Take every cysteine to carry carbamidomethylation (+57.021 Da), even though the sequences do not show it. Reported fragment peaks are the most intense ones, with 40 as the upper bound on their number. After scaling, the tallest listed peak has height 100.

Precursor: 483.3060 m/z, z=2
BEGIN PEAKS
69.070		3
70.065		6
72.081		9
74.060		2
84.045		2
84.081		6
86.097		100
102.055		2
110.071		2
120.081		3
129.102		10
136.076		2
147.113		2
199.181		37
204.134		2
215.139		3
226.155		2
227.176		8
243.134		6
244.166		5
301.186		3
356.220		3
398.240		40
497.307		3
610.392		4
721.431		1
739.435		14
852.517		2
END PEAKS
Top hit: IIELVPGPK (99%)
Modifications: none; Calculated mass: 964.5957 Da; Matched intensity: 95%; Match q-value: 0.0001; Neutral mass: 964.597 Da
Ions assigned: 70.065 (imm. P) | 72.081 (imm. V) | 84.045 (imm. E-H2O) | 84.081 (imm. K-NH3) | 86.097 (imm. L/I) | 102.055 (imm. E) | 129.102 (y1-H2O) | 147.113 (y1) | 199.181 (a2) | 215.139 (internal IE-CO) | 226.155 (y2-H2O) | 227.176 (b2) | 243.134 (internal IE) | 244.166 (y2) | 301.186 (y3) | 356.220 (b3) | 398.240 (y4) | 497.307 (y5) | 610.392 (y6) | 721.431 (y7-H2O) | 739.435 (y7) | 852.517 (y8)

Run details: Sample conditions: organism: Helicobacter pylori. Protease for the digest: trypsin.